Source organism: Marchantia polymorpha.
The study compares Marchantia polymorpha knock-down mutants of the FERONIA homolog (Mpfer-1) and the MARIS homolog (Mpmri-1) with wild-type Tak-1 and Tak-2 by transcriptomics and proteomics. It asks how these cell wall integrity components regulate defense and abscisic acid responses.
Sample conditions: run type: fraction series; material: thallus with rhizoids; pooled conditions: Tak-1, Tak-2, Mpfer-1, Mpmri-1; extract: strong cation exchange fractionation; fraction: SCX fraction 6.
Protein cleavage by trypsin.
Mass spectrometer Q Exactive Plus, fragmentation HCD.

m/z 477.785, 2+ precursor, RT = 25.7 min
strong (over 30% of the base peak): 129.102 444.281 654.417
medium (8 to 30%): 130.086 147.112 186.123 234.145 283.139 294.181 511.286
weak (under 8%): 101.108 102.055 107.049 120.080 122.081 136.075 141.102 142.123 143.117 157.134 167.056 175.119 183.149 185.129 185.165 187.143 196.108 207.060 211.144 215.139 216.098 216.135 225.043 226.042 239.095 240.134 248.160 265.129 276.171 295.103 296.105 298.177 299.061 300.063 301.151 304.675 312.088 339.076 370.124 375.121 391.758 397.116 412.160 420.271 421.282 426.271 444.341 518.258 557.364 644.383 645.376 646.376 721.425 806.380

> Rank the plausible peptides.
1. N[Deamidated]GKPIPISK (confidence 99%)

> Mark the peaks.
y1-H2O (129.102) | y4 (444.281) | y6 (654.417) | y2 (234.145) | y1 (147.112) | b3-H2O (283.139) | b5 (511.286) | y1-NH3 (130.086) | y8 2+ (420.271) | internal PIPI (421.282) | b7 (721.425) | y2-H2O (216.135) | internal PIS (298.177) | y4-H2O (426.271) | y5 (557.364) | y7 2+ (391.758) | b6 2+ (304.675) | imm. K (101.108) | b3 (301.151)

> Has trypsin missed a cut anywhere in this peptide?
No site was missed.

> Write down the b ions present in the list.
b3, b5, b6 and b7.

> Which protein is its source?
Pyruvate kinase (AXG93_626s1010, A0A176W228), residues 240 to 248 (shared; other genes: 1).